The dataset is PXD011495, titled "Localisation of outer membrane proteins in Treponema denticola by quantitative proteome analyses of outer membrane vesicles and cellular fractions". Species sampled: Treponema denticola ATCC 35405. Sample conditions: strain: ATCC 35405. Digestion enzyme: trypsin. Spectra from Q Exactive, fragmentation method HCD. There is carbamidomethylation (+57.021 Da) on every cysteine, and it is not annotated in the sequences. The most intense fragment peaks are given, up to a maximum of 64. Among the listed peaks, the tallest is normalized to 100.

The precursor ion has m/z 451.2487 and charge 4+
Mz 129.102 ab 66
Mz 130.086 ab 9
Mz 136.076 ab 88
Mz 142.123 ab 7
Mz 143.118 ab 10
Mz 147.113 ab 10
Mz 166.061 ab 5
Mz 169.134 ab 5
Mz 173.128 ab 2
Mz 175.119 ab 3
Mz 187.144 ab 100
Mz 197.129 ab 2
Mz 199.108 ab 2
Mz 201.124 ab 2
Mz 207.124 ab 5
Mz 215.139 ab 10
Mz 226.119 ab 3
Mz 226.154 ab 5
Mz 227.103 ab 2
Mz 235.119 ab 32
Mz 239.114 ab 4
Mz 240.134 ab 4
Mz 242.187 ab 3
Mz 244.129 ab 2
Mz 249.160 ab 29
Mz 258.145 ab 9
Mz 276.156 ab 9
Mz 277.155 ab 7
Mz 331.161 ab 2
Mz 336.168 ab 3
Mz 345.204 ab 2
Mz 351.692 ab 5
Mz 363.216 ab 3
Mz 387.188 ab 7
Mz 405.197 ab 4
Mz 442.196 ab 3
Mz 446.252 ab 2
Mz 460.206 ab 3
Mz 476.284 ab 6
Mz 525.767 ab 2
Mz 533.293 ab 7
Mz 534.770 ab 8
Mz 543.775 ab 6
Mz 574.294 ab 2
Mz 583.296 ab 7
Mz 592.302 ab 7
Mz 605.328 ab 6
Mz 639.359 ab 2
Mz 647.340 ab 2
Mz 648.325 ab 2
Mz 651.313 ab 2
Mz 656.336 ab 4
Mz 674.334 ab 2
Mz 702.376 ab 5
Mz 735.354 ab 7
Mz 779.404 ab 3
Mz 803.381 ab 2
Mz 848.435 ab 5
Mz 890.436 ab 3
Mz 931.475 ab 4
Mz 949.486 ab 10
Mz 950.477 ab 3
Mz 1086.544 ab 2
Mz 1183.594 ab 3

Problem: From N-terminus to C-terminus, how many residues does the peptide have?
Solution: Residues: 15.

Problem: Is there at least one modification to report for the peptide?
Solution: No modifications to list.

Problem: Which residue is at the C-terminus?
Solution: Lysine [K].

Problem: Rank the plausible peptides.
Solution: TLYLKPHTLSDKEEK
How sure: near certain

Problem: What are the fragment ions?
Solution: a2 (187.144), immonium Y (136.076), y1-H2O (129.102), internal-PH (235.119), internal-LY-CO (249.160), b2 (215.139), y8 (949.486), y1 (147.113), y2-H2O (258.145), y2 (276.156), y1-NH3 (130.086), y9-H2O(2+) (534.770), y10(2+) (592.302), y6 (735.354), y4 (533.293), y10-H2O(2+) (583.296), y3-H2O (387.188), internal-LY (277.155), y9(2+) (543.775), y7 (848.435), internal-KP (226.154), internal-PH-CO (207.124), y8-H2O (931.475), internal-HT (239.114), y3 (405.197), y10 (1183.594), internal-LK (242.187), internal-KPH (363.216), internal-PHT (336.168), internal-SDKE (460.206), y5 (648.325), internal-LS (201.124), y11-H2O(2+) (647.340), internal-LS-CO (173.128), b2-H2O (197.129), internal-SDK (331.161), internal-DK (244.129), y9 (1086.544), internal-PHTLSD (651.313)

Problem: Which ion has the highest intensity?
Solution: mz=187.144; ion=a2; description=the first 2 residues (TL), charge 1+, minus CO

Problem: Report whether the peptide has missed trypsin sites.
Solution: Count: 1. Location: after K12.

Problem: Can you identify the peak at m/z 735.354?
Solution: The peak at m/z 735.354 is assigned to y6, which represents the last 6 residues (SDKEEK), charge 1+.

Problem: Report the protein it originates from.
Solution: Oligopeptidase F (pepF, Q73JD6), residues 170 to 184.